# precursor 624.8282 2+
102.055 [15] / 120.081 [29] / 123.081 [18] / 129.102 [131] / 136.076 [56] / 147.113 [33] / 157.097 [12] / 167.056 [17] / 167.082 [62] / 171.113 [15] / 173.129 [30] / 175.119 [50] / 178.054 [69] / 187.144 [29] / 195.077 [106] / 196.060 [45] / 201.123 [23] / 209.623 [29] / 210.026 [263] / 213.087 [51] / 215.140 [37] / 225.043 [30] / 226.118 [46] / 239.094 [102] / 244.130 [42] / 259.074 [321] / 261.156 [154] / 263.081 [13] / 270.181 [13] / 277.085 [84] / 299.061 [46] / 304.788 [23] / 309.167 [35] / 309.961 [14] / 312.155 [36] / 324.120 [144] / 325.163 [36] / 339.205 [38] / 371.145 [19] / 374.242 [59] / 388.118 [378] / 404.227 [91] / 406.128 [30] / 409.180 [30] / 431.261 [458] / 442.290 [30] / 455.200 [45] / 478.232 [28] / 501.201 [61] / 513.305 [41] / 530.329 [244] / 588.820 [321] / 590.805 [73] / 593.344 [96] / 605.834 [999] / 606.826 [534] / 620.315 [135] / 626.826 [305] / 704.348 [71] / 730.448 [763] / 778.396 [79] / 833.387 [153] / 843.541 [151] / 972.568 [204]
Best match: EM(ox)ELSLVGLNK [0.99]
Modified residues: oxidation on M2
Chemical formula: C53H93N13O19S
Cleavages seen: 8 of 10
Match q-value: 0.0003
Protein match: Uncharacterized protein (CHLRE_17g708250v5, A8IR89)
Neutral mass: 1247.642 Da
Stretches of unproven order: E1-M2, S5-L6
Assignments:
102.055 a1
129.102 y1-18
147.113 y1
213.087 b2-64
244.130 y2-17
259.074 b2-18
261.156 y2
270.181 internal LVG
277.085 b2
374.242 y3
388.118 b3-18
406.128 b3
431.261 y4
501.201 b4-18
513.305 y5-17
530.329 y5
730.448 y7
972.568 y9

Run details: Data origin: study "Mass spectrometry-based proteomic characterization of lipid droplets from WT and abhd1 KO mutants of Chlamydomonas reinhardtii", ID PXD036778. Source species: Chlamydomonas reinhardtii. The sample: material: isolated lipid droplets; treatment: nitrogen starvation; genotype: abhd1-2 knockout. Digested with trypsin. The instrument was Q Exactive HF.